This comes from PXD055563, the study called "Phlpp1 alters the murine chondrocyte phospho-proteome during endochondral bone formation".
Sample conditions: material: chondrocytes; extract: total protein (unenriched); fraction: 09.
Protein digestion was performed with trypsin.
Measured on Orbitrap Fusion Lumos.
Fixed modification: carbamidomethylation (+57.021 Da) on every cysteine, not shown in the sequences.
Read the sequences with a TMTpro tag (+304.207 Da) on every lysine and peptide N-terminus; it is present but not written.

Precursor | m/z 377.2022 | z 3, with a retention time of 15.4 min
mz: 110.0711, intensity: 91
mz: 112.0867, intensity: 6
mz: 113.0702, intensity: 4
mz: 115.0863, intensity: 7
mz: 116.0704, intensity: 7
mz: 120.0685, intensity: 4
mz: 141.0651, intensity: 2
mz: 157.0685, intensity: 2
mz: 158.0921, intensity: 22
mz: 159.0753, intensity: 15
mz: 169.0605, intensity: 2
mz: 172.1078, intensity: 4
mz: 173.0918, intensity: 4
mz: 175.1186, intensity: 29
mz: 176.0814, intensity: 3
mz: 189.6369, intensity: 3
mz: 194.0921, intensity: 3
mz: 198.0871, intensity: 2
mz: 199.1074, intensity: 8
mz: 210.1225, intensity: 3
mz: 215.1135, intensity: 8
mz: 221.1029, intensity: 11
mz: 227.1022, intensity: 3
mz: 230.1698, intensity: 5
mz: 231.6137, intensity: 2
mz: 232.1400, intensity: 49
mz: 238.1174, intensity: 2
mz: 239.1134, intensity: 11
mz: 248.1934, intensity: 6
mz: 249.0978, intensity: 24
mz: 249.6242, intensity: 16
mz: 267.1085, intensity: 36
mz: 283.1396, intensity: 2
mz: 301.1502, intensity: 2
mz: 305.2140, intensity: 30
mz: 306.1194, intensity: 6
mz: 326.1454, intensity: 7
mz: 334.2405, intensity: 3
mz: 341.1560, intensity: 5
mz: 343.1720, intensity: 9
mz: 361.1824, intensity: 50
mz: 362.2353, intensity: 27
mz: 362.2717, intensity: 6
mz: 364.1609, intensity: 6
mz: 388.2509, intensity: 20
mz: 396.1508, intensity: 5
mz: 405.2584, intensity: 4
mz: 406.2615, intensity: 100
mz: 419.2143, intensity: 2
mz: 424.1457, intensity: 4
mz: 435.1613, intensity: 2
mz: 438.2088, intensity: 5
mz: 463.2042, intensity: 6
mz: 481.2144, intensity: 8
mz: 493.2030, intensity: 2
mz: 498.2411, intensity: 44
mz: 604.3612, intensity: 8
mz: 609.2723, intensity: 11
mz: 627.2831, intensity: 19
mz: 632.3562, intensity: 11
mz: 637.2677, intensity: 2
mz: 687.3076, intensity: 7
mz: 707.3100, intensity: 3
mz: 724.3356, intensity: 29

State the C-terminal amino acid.
R (arginine).

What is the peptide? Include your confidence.
TPEHEGR [high, 99%]

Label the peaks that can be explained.
ion	m/z
imm. H	110.0711
imm. R-NH3	112.0867
y1-NH3	158.0921
y1	175.1186
internal-PE-CO	199.1074
y2-NH3	215.1135
internal-PE	227.1022
y2	232.1400
internal-EH-CO	239.1134
internal-EH-H2O	249.0978
y4 2+	249.6242
internal-EH	267.1085
tag ion	305.2140
y3-H2O	343.1720
y3	361.1824
internal-PEH	364.1609
internal-EHE	396.1508
b1	406.2615
y4-NH3	481.2144
internal-PEHE	493.2030
y4	498.2411
a3	604.3612
y5-H2O	609.2723
y5	627.2831
b3	632.3562
y6-NH3	707.3100
y6	724.3356

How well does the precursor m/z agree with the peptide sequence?
m/z (calc) = 377.2022; error = 0.0 ppm.

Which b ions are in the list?
b1 and b3.